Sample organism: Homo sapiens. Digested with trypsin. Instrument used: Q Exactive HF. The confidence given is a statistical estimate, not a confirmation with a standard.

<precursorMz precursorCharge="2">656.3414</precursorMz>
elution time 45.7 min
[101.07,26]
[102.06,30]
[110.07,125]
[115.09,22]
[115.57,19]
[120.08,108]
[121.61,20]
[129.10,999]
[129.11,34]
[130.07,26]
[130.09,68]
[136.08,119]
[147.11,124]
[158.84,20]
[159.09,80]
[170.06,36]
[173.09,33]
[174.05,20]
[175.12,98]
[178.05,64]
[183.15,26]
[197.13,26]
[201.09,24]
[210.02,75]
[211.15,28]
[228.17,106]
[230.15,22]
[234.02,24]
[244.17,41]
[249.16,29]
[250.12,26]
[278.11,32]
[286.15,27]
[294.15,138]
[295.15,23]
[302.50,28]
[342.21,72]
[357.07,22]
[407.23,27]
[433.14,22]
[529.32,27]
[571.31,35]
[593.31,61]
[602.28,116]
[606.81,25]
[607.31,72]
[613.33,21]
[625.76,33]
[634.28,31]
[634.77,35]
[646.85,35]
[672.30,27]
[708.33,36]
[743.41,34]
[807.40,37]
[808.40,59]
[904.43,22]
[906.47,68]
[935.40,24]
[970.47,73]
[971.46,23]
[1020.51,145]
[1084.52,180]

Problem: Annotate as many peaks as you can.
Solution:
129.10  y1-H2O
1084.52  y8
1020.51  y8-CH4SO
294.15  y2
147.11  y1
136.08  immonium Y
228.17  b2
159.09  immonium W
970.47  y7
342.21  b3
130.09  y1-NH3
906.47  y7-CH4SO
593.31  y4
807.40  y6
708.33  y5
211.15  b2-NH3
407.23  y3
606.81  y9²⁺
230.15  y2-CH4SO

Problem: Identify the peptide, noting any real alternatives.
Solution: VKNYVDWIM(ox)K
Estimated confidence: near certain